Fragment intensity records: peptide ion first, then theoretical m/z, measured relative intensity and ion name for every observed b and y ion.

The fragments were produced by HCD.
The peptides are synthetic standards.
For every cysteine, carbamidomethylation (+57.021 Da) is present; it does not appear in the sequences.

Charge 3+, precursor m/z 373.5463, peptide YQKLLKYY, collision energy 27
182.081(0.67) y1
210.616(0.01) b3^2
267.158(0.01) b4^2
292.129(0.31) b2
293.665(0.02) y4^2
345.145(0.47) y2
350.207(0.03) y5^2
387.747(0.10) b6^2
414.255(0.22) y6^2
420.224(0.08) b3
469.279(1.00) b7^2
473.239(0.68) y3
478.284(0.34) y7^2
533.308(0.16) b4
586.324(0.37) y4
646.392(0.08) b5
699.408(0.21) y5
774.487(0.05) b6
827.503(0.03) y6

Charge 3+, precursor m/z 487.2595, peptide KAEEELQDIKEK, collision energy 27
147.113(0.15) y1
200.139(0.06) b2
259.171(0.36) y4^2
276.155(0.13) y2
294.137(0.06) b5^2
316.684(0.10) y5^2
329.182(0.06) b3
350.679(0.06) b6^2
380.714(0.18) y6^2
404.250(0.27) y3
414.709(0.04) b7^2
437.256(0.24) y7^2
458.225(0.15) b4
472.222(0.04) b8^2
501.777(0.05) y8^2
517.334(0.27) y4
566.298(0.11) y9^2
587.267(1.00) b5
630.820(0.29) y10^2
632.361(0.99) y5
657.333(0.22) b11^2
666.338(0.94) y11^2
700.351(0.54) b6
760.420(0.50) y6
828.410(0.05) b7
873.504(0.06) y7
943.437(0.22) b8
1002.547(0.04) y8
1056.521(0.05) b9
1131.589(0.03) y9

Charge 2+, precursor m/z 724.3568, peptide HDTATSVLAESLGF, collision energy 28
166.086(0.28) y1
223.108(0.38) y2
253.093(0.04) b2
336.192(0.17) y3
356.667(0.11) b7^2
413.209(0.70) b8^2
423.224(0.16) y4
448.727(1.00) b9^2
513.249(0.47) b10^2
526.226(0.06) b5
552.266(0.07) y5
556.765(0.32) b11^2
623.304(0.06) y6
641.817(0.12) b13^2
712.326(0.43) b7
736.388(0.05) y7
825.410(0.77) b8
896.447(0.38) b9
1025.490(0.39) b10
1112.522(0.30) b11
1225.606(0.04) b12
1282.627(0.08) b13

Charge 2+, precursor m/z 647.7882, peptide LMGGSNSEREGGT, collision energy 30
120.066(0.02) y1
177.087(0.01) y2
245.132(0.14) b2
302.153(0.04) b3
359.175(0.01) b4
363.151(0.01) y4
425.188(0.01) y8^2
446.207(0.01) b5
468.704(0.01) y9^2
497.215(0.01) y10^2
519.252(0.06) y5
525.726(0.02) y11^2
559.748(0.01) b11^2
560.250(0.01) b6
588.259(0.01) b12^2
591.246(0.06) y12^2
648.295(0.10) y6
735.327(0.14) y7
776.324(0.01) b8
849.370(0.11) y8
932.425(0.02) b9
936.402(0.09) y9
993.423(0.12) y10
1050.445(1.00) y11
1061.468(0.01) b10
1118.490(0.01) b11
1175.511(0.01) b12
1181.485(0.11) y12

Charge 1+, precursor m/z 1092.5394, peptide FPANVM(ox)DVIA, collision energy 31
245.128(0.30) b2
316.166(0.22) b3
430.208(0.74) b4
529.277(0.86) b5
676.312(0.33) b6
791.339(1.00) b7
890.408(0.62) b8
1003.492(0.15) b9

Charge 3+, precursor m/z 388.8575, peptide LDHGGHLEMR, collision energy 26
175.119(1.00) y1
229.118(0.24) b2
306.159(0.11) y2
366.177(0.13) b3
400.198(0.29) y7^2
430.206(0.10) b8^2
435.202(0.34) y3
468.727(0.61) y8^2
480.220(0.97) b5
526.241(0.43) y9^2
548.286(0.35) y4
617.279(0.08) b6
799.388(0.23) y7